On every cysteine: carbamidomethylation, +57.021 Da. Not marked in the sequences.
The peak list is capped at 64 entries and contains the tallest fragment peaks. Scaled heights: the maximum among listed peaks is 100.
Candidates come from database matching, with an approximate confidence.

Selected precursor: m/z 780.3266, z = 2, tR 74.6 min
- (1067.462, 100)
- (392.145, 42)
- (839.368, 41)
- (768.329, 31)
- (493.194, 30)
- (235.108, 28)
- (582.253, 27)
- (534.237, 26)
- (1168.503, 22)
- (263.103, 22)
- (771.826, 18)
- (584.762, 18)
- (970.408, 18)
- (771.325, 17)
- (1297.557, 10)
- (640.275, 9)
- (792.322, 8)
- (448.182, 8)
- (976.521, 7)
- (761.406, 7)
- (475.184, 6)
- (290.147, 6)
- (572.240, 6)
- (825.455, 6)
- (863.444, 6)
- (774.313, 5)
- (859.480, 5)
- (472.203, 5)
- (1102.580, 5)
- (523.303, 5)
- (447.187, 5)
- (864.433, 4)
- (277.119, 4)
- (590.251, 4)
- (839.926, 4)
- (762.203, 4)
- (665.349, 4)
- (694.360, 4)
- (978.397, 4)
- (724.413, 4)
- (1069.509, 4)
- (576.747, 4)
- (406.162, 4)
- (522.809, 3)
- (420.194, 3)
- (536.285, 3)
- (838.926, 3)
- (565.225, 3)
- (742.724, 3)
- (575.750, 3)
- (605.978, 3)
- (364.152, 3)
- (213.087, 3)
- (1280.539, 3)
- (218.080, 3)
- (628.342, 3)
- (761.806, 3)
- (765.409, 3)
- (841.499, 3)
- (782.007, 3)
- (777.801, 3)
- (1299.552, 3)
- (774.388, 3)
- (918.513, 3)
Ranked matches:
  DFETPMAWYEDR, confident
Molecular formula: C70H94N16O23S
Calculated monoisotopic mass: 1558.6398 Da
Precursor error: -0.8 ppm
Intensity explained: 78%
Cleavages seen: 8 of 11
Measured neutral mass: 1558.639 Da
Annotated peaks: y2 +DR = 290.15; y4 +YE = 582.25; y5 +W = 768.33; y6 +A = 839.37; y6^2 = 420.19; y7 +M = 970.41; y8 +P = 1067.46; y8^2 = 534.24; y9 +T = 1168.50; y9^2 = 584.76; y10 +E = 1297.56; b2 +DF = 263.10; b3 +E = 392.15; b4 +T = 493.19; b5 +P = 590.25; b7 +MA = 792.32; b8 +W = 978.40; y4-NH3 = 565.23; y9-H2O^2 = 575.75; y10-NH3 = 1280.54; y10-H2O^2 = 640.28; b4-H2O = 475.18; b5-H2O = 572.24; b7-H2O = 774.31; a2 = 235.11; a3 = 364.15; precursor-H2O^2 = 771.33; precursor-NH3^2 = 771.83; FE internal = 277.12

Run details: Sample origin: Adineta vaga. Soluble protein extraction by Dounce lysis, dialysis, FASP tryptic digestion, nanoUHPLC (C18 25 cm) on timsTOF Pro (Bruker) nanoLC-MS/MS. Experimental condition: material: whole animal soluble protein extract. Protein digestion was performed with trypsin. Data acquired on timsTOF Pro.